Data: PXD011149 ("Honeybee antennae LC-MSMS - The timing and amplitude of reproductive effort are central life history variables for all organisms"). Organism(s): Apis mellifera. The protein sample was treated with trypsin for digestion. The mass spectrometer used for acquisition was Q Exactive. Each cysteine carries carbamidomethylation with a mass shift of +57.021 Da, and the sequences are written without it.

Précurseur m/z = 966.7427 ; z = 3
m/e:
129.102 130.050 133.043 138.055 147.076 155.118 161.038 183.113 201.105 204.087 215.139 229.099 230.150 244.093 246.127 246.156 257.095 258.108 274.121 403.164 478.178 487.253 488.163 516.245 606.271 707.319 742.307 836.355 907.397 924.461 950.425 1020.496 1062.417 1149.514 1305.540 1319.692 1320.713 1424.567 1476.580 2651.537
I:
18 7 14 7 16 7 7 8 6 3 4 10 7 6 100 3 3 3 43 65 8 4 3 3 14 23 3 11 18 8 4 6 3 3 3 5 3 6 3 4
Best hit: CLELNEEDLDDKCDELAETKN[+0.9840]SEQ
Confidence: 95%
Modified residues: deamidation on N21 | Explained intensity: 76% | Bond coverage: 12 of 23 | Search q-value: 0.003 | Taxon: Apis mellifera | Order not fixed by the main ion series: C1-L2, N5-K12, C13-D14, N21-E23
Identified fragments:
mz,ion
246.127,a_2+
403.164,b_3+
274.121,b_2+
707.319,y_6+
907.397,y_8+
147.076,y_1+
606.271,y_5+
133.043,a_1+
836.355,y_7+
478.178,y_4+
130.050,y_1-NH3+
230.150,internal TK
1020.496,y_9+
1424.567,y_12+
244.093,internal NE
258.108,y_2-H2O+
1149.514,y_10+
742.307,b_6-NH3+
488.163,internal NEED
516.245,b_4+